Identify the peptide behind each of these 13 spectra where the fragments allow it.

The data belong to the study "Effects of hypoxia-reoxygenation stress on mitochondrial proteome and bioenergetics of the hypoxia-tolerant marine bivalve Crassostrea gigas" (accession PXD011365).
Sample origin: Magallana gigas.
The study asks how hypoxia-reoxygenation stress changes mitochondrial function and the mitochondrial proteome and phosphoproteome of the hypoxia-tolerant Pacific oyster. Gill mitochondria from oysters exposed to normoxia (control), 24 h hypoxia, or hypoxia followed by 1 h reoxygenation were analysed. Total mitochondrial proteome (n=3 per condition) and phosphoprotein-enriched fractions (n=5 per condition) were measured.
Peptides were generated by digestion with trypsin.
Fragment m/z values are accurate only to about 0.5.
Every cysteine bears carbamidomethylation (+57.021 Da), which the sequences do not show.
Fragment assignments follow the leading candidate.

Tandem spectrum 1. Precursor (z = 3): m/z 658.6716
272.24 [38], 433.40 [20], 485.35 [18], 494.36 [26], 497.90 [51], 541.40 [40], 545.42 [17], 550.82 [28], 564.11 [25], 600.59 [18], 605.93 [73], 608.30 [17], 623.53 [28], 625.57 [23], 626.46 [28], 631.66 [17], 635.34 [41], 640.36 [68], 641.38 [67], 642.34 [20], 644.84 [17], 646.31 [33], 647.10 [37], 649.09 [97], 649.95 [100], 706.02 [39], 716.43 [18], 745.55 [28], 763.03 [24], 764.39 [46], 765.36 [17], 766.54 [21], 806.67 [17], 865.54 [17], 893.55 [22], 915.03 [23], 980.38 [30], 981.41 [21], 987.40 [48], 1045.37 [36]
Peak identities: none
Potential peptides: unknown
Measured neutral mass: 1972.993 Da

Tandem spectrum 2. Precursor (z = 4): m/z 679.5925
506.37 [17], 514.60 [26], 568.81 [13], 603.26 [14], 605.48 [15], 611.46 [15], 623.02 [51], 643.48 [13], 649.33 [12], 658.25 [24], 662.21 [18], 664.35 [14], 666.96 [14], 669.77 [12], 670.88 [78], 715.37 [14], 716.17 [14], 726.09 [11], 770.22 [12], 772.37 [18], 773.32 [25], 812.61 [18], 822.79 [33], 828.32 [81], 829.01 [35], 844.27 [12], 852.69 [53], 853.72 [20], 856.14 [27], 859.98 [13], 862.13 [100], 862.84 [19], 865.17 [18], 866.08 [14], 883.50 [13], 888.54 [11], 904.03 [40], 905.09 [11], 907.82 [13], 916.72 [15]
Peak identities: none
Potential peptides: no peptide assigned
Measured neutral mass: 2714.341 Da

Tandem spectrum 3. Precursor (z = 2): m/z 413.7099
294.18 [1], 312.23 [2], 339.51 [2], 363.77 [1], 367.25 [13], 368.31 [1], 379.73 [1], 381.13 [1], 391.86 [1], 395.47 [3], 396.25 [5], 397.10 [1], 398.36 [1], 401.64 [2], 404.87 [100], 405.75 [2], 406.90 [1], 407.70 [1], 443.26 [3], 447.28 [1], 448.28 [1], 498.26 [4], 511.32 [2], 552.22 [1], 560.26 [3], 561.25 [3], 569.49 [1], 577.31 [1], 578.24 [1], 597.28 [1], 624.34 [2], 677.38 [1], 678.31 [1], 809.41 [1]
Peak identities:
- y3, 367.25
- y3 13C, 368.31
- parent-H2O^2, 404.87
- b4-NH3, 443.26
- y4, 498.26
Potential peptides:
1) QTVMGYK - tentative
Measured neutral mass: 825.405 Da

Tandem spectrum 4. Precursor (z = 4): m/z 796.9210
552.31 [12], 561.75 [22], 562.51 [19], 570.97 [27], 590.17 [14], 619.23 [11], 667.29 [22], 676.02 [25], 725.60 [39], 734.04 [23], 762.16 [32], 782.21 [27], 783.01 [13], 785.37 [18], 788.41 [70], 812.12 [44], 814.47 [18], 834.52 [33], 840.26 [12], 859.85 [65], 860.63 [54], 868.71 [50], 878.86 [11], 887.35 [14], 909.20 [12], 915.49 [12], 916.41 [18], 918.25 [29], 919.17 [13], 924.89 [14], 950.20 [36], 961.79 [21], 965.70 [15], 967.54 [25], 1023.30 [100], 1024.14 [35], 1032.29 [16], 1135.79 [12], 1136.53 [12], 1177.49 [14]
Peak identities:
- y13^2, 725.60
- b15^2, 868.71
- b8, 887.35
Potential peptides:
1) NITELKSTSFDIEEKVESIISFQATLNK - speculative
Measured neutral mass: 3183.655 Da

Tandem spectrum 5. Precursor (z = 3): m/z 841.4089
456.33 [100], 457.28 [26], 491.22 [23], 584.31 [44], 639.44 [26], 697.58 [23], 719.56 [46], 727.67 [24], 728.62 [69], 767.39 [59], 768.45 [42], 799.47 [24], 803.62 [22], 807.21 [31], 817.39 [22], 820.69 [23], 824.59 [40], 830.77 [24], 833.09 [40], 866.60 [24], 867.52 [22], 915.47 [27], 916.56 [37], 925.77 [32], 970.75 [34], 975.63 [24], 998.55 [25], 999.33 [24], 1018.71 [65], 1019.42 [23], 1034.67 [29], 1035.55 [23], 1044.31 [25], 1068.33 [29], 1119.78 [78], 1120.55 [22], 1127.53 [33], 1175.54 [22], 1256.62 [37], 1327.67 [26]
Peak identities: none
Potential peptides: unknown
Measured neutral mass: 2521.205 Da

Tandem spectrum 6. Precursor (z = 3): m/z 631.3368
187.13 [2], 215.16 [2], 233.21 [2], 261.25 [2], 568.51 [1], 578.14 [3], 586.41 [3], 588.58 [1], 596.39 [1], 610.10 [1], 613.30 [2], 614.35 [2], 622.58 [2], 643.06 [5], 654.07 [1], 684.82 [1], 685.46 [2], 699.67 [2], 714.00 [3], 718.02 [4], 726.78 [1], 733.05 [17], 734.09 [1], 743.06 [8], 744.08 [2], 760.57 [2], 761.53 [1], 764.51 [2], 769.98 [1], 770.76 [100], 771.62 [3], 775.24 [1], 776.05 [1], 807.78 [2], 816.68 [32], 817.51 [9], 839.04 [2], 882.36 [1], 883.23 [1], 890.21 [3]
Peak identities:
- b2, 261.25
- y10^2, 586.41
- y11^2, 643.06
- y12^2, 699.67
- y13^2, 743.06
- y7-H2O, 764.51
- y14^2, 816.68
- y15^2, 890.21
Potential peptides:
1) LFFSILEEMVHTGQLK - good
Mods: none
Cleavages seen: 6 of 15
Measured neutral mass: 1890.989 Da
Stretches of unproven order: E7-K16

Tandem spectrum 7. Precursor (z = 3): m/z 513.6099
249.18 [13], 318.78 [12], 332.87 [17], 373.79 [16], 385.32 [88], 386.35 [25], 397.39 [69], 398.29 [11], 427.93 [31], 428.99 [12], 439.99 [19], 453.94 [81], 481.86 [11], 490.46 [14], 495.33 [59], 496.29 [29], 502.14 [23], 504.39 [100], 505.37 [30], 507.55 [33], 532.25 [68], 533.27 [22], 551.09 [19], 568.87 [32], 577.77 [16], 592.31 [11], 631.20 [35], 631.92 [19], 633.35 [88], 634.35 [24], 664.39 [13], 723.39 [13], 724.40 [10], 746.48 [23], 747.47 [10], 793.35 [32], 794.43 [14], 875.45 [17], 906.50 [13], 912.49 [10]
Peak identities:
- b6^2, 332.87
- y6^2, 373.79
- y3, 385.32
- y3 13C, 386.35
- b7^2, 397.39
- b8^2, 453.94
- b9^2, 504.39
- parent-H2O^3, 507.55
- y4, 532.25
- y4 13C, 533.27
- b10-H2O^2, 568.87
- b10^2, 577.77
- y5, 633.35
- y5 13C, 634.35
- b6, 664.39
- y6, 746.48
- y6 13C, 747.47
- b7, 793.35
- b7 13C, 794.43
- y7, 875.45
- b8, 906.50
Potential peptides:
1) PANHMIEITFPIR - good
Mods: none
Cleavages seen: 5 of 12
Measured neutral mass: 1537.808 Da
Stretches of unproven order: P1-I6, P11-R13

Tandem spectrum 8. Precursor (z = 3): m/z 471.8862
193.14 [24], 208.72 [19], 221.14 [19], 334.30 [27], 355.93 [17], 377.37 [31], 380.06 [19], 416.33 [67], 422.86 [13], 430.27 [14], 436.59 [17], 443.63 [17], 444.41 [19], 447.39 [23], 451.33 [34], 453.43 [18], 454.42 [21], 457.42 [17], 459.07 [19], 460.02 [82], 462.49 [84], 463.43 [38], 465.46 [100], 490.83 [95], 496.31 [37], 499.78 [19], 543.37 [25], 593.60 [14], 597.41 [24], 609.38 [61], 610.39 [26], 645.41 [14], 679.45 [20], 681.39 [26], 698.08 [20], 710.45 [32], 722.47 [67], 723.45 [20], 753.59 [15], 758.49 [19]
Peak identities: none
Potential peptides: none found
Measured neutral mass: 1412.637 Da

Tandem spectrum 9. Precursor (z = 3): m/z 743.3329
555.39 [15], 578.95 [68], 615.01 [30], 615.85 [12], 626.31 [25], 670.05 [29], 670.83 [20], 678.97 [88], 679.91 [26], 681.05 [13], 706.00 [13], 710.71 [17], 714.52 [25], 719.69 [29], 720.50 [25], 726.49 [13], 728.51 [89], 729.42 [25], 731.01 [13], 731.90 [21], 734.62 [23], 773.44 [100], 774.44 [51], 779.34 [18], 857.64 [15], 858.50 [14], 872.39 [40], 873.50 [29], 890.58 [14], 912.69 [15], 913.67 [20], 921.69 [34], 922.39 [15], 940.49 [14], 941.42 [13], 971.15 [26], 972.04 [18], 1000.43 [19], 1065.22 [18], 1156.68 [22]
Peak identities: none
Potential peptides: unidentified
Measured neutral mass: 2226.977 Da

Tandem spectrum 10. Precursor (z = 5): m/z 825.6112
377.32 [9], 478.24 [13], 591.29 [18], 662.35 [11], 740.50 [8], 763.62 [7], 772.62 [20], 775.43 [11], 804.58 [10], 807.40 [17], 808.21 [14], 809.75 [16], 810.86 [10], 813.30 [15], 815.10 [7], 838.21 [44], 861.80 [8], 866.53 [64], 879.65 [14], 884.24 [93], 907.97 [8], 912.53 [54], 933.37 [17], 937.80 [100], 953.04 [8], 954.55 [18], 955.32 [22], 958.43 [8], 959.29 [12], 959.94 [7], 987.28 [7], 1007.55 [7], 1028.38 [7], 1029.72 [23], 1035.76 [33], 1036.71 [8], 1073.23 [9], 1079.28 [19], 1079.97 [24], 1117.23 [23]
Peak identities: none
Potential peptides: unidentified
Measured neutral mass: 4123.020 Da

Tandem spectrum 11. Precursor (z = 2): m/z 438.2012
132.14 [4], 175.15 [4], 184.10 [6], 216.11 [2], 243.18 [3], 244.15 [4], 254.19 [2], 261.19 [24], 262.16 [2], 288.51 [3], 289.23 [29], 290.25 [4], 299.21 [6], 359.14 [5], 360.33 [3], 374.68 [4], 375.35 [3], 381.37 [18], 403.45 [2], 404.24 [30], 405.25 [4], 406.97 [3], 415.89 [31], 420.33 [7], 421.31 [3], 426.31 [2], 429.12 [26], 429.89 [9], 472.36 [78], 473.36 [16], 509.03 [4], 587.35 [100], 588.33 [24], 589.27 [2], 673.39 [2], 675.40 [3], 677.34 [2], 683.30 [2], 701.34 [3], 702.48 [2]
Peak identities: none
Potential peptides: unknown
Measured neutral mass: 874.388 Da

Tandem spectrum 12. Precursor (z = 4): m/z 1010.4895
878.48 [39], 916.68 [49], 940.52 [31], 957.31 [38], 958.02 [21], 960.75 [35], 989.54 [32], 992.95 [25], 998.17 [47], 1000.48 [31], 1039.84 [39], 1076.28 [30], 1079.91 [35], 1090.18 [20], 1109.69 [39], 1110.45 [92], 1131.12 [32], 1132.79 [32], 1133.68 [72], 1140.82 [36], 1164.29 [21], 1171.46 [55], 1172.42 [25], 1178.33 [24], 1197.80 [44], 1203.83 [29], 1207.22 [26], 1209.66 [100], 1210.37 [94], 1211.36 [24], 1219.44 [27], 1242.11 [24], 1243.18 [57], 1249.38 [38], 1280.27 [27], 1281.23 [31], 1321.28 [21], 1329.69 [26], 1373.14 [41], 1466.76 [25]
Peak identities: none
Potential peptides: no confident match
Measured neutral mass: 4037.929 Da

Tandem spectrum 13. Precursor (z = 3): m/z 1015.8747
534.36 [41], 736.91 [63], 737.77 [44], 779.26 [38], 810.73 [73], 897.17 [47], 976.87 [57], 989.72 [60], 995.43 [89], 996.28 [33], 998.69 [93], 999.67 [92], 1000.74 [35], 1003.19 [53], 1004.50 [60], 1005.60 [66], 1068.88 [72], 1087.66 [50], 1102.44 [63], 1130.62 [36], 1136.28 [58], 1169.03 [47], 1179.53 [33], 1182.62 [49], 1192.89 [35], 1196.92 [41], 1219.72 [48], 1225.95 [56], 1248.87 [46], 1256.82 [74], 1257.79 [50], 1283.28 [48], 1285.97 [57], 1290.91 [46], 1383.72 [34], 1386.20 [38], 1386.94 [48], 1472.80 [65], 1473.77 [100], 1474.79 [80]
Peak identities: none
Potential peptides: unassigned
Measured neutral mass: 3044.602 Da